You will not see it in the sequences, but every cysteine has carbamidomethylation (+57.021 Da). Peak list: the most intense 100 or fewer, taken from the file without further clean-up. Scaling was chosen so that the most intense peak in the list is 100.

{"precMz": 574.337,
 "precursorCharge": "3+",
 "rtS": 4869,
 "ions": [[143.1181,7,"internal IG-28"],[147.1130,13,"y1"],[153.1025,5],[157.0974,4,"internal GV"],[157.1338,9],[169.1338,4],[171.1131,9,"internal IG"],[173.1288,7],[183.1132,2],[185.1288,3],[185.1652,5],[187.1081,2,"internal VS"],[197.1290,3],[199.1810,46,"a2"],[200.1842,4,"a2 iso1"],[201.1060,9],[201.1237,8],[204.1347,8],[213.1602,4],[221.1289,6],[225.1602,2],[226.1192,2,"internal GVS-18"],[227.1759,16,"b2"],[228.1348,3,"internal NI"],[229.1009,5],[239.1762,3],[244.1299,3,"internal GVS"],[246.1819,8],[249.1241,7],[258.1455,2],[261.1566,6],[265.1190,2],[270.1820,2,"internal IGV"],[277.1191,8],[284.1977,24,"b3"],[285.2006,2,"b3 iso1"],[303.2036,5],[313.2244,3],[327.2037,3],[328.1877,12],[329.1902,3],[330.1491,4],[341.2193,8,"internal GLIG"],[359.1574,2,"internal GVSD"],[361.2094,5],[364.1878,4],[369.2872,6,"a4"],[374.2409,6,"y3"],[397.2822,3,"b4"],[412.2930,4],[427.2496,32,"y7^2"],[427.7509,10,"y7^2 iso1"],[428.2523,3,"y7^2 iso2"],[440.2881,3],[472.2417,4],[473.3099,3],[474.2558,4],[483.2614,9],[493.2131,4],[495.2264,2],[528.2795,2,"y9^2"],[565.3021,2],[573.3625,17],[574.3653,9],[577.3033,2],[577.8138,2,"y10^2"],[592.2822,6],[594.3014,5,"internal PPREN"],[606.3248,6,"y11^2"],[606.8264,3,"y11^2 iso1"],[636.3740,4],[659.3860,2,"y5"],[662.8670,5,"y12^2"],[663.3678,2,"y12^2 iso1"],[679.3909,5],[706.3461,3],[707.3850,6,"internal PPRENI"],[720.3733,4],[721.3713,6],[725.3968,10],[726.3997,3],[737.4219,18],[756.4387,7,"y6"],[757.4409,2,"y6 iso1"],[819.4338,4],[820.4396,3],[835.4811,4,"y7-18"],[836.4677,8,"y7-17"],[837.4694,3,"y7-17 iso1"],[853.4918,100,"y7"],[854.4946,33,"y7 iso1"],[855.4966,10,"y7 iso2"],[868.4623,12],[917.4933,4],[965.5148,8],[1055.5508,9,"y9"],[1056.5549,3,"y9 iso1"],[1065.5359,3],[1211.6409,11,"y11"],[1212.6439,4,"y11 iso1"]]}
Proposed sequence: IIGLIGVSDPPRENIK - high, 98%
Share of listed intensity explained: 58%
Bond coverage: 11 of 15
Protein's organism: Fusobacterium nucleatum
Measured neutral mass: 1719.989 Da
Further peaks fit a co-eluting peptide: ALPMTYVINK [z=2] - 185.1288 [b2] | 261.1566 [y2] | 473.3099 [y4] | 636.3740 [y5] | 737.4219 [y6] | 868.4623 [y7] | 965.5148 [y8]

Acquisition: Origin (species): Fusobacterium nucleatum subsp. nucleatum ATCC 23726. Recorded for this sample: strain: ATCC 23726; material: cells; genome: NZ_CP028109.1. Digestion of the proteins employed trypsin. The mass spectrometer used was Orbitrap Fusion, with HCD as the fragmentation method.